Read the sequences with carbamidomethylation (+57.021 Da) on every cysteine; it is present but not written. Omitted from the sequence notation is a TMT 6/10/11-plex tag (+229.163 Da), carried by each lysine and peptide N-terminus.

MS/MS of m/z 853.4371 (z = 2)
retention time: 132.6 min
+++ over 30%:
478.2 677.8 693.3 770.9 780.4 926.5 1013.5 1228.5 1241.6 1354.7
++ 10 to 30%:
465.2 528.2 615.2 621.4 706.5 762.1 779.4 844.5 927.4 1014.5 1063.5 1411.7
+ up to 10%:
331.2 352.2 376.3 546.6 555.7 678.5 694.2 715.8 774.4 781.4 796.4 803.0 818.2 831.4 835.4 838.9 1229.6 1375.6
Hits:
1) TFPGFFSPMLGEF (prob. 99%)
PTMs: only the fixed ones; Chemical formula: C81[13C]4H117N14[15N]O20S; Theoretical neutral mass: 1704.8425 Da; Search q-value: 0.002; From protein: Fibrinogen alpha chain (FGA, P02671); Protein's organism: Homo sapiens; Peptide ends: one end was not made by the enzyme; Residues the ladder does not order: P3-F5, P8-M9, E12-F13
Matched peaks:
331.2 → b1
352.2 → y3
465.2 → y4
478.2 → b2
693.3 → y6
694.2 → y6 isotope
779.4 → b5
780.4 → y7
781.4 → y7 isotope
844.5 → precursor-H2O^2
926.5 → b6
927.4 → y8
1013.5 → b7
1014.5 → b7 isotope
1228.5 → y11
1229.6 → y11 isotope
1241.6 → b9
1354.7 → b10
1375.6 → y12
1411.7 → b11

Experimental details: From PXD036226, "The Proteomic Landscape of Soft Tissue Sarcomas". In terms of species, the sample is from Homo sapiens. Experimental condition: material: formalin-fixed paraffin-embedded tumour tissue; clinical group: soft tissue sarcoma; mixed: 10 sarcoma patient samples plus pooled reference; fraction: high-pH fraction 04. Enzyme used for proteolysis: trypsin. Measured on Orbitrap Fusion Lumos (CID). The fragment scans are low resolution (about ±0.5 m/z).